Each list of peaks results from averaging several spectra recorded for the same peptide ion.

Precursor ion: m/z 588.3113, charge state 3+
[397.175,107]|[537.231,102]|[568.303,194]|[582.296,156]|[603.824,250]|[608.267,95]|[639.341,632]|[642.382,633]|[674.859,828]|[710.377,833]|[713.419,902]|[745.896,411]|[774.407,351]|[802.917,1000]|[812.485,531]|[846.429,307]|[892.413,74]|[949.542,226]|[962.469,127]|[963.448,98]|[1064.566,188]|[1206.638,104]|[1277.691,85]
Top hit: GTGGAAAAAADHVAPISLGR, 0.99
Modified residues: none
Explained intensity: 89%
Peaks accounted for:
y(18)++	802.917
y(7)	713.419
y(15)++	710.377
y(14)++	674.859
y(6)	642.382
y(13)++	639.341
y(8)	812.485
y(16)++	745.896
y(17)++	774.407
y(12)++	603.824
y(9)	949.542
y(11)++	568.303
y(10)	1064.566
prec-H2O+++	582.296
b(6)-H2O	397.175
y(12)	1206.638

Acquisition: The biological source of the sample is Zea mays. Tandem mass spectra were obtained by CID.